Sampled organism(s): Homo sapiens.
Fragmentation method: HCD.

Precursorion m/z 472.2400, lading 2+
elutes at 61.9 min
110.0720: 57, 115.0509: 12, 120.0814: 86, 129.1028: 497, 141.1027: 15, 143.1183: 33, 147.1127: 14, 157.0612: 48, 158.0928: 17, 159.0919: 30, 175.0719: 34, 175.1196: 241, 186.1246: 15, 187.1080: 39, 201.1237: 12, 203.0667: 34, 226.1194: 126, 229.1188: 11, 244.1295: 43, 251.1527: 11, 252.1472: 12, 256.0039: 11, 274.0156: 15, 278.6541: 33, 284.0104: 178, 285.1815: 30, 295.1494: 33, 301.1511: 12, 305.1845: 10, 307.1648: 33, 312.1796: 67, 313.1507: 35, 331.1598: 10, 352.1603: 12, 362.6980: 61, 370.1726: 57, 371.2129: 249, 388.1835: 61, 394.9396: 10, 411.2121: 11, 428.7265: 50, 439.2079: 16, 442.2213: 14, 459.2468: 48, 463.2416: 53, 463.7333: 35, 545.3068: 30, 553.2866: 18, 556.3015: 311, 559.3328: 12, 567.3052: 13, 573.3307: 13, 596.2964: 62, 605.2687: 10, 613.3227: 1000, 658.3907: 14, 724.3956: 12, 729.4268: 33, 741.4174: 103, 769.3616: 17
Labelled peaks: y1+ at 175.1196, y2+ at 312.1796, y3+ at 459.2468, y4+ at 556.3015, y4++ at 278.6541, y5+ at 613.3227, y5++ at 307.1648, y6+ at 741.4174, y6++ at 371.2129, y7++ at 428.7265, b2+ at 203.0667, b3+ at 331.1598, b4+ at 388.1835, b7+ at 769.3616, y1-NH3+ at 158.0928, y2-NH3+ at 295.1494, y3-NH3+ at 442.2213, y5-NH3+ at 596.2964, y6-NH3+ at 724.3956, y6-NH3++ at 362.6980, b3-H2O+ at 313.1507, b4-H2O+ at 370.1726, a2+ at 175.0719, precursor-H2O++ at 463.2416, precursor-NH3++ at 463.7333, internal-KG at 186.1246, internal-DK at 244.1295, internal-DKG at 301.1511, internal-GPFH at 439.2079, H immonium at 110.0720, F immonium at 120.0814
Assignment: SDKGPFHR
Reliability: 90%
Modifications: none; Calculated mass: 942.4672 Da; Intensity explained: 69%; Source protein: BMP/retinoic acid-inducible neural-specific protein 3 (BRINP3, Q76B58); Position in protein: 49-56; Order not fixed by the main ion series: none